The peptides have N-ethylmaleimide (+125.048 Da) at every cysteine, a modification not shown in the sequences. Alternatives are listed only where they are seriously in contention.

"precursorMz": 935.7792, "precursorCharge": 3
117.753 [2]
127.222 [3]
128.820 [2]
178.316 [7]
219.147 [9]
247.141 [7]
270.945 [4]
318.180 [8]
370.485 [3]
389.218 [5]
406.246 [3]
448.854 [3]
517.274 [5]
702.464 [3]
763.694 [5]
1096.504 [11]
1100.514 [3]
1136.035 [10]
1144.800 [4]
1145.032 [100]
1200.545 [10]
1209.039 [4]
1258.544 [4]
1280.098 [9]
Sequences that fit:
* FVAAQPPASASHSPAQSASSSSSATASSTK [60%]
Peak annotations: 1100.51 is y12+, 1096.50 is y24++, 1145.03 is y25++, 1280.10 is y28++, 247.14 is b2+, 318.18 is b3+, 389.22 is b4+, 517.27 is b5+, 1136.04 is y25-H2O++, 1200.55 is y26-NH3++, 219.15 is a2+

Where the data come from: Species listed for the study: Yarrowia lipolytica and Rhodotorula toruloides. Sample details: strain: IFO0880; material: cells; method: label-free data-dependent acquisition, Orbitrap Fusion Lumos. The proteins were cleaved with trypsin. The data were collected using HCD fragmentation.